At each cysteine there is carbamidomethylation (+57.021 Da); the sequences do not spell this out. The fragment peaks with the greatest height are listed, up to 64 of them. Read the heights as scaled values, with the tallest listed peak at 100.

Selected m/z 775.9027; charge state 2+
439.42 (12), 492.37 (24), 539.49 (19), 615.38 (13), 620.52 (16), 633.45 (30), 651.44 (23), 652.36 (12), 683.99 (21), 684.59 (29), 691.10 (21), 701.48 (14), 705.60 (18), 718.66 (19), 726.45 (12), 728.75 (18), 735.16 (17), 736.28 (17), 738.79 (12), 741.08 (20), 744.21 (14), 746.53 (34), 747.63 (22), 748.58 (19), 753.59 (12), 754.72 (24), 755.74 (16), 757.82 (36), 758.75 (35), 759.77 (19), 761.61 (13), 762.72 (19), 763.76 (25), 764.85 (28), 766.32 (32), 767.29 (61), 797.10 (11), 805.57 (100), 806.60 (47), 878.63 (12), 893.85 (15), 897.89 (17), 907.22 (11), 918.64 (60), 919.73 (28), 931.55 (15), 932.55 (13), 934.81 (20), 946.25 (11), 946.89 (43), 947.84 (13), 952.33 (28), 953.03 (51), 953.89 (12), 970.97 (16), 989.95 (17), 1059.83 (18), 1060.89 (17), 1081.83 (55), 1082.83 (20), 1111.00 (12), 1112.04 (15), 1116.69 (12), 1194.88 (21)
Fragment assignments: y4 = 492.37, y5 +Q = 620.52, y7 +GQ = 805.57, y8 +I = 918.64, y9 +Y = 1081.83, y10 +L = 1194.88, y12^2 +GE = 691.10, b6 = 633.45, b7 +I = 746.53, b9 +GQ = 931.55, b10 +Q = 1059.83, b11 +G = 1116.69, b6-H2O = 615.38, p-H2O^2 = 767.29, y7 M+1 = 806.60, y8 M+1 = 919.73, y9 M+1 = 1082.83
Rank 1: GLGELYIGQQGPYR
Posterior probability: 0.99
Could also be: none
Modifications: none
Theoretical neutral mass: 1549.7889 Da
Cleavages seen: 8 of 13
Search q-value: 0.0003
Order not shown by the fragments: G1-L2, G3-E4, G8-Q9, P12-R14

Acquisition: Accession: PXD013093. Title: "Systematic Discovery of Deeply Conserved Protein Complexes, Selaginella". This one is from Selaginella moellendorffii. The sample: run type: fraction series; material: green tissue; extract: native protein extract, size exclusion chromatography; fraction: SEC fraction 30. Proteins were proteolysed with trypsin. MS used: Orbitrap Fusion Lumos. MS2 resolution: low (0.5 m/z tolerance).